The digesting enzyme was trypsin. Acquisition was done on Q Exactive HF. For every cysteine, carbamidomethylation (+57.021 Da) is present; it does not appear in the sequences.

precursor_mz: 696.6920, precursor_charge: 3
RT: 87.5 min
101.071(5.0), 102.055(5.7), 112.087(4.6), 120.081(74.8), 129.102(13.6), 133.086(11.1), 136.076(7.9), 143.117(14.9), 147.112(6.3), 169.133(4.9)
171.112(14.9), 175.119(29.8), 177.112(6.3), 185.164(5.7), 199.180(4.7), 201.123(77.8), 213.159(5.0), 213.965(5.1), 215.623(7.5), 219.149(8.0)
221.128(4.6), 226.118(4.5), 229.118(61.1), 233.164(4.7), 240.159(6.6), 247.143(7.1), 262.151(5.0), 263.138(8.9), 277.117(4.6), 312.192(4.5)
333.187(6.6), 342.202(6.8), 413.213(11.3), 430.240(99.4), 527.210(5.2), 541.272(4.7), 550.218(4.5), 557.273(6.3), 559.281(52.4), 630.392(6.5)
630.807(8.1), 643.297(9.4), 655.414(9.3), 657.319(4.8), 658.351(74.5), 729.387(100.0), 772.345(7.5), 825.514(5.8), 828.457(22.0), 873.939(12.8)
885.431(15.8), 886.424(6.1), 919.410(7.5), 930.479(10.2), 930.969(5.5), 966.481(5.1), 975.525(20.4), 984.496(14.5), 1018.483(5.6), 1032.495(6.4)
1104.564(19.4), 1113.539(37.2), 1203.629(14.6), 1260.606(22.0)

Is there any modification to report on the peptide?
The answer is no.

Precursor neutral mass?
2087.054 Da, i.e. (m/z − 1.00728) × 3.

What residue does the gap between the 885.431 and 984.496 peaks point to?
Measured gap 99.065 versus residue mass 99.068: a match to valine (V).

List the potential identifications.
DLLGDENKVEFVAVEPASR
Probability correct: 99%

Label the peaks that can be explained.
m/z 102.055: E immonium
m/z 112.087: R-17 immonium
m/z 120.081: F immonium
m/z 143.117: int. LG-28
m/z 171.112: int. LG
m/z 175.119: y1
m/z 201.123: a2
m/z 215.623: y4^2
m/z 219.149: int. FV-28
m/z 229.118: b2
m/z 247.143: int. FV
m/z 262.151: y2
m/z 277.117: int. EF
m/z 333.187: y3
m/z 342.202: b3
m/z 413.213: y4-17
m/z 430.240: y4
m/z 541.272: y5-18
m/z 557.273: b10^2
m/z 559.281: y5
m/z 630.807: b11^2
m/z 643.297: b6
m/z 658.351: y6
m/z 729.387: y7
m/z 828.457: y8
m/z 873.939: y16^2
m/z 885.431: b8
m/z 930.479: y17^2
m/z 966.481: b9-18
m/z 975.525: y9
m/z 984.496: b9
m/z 1104.564: y10
m/z 1113.539: b10
m/z 1203.629: y11
m/z 1260.606: b11

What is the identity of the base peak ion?
At m/z 729.387 the ion is y7, which denotes the last 7 residues (AVEPASR), charge 1+.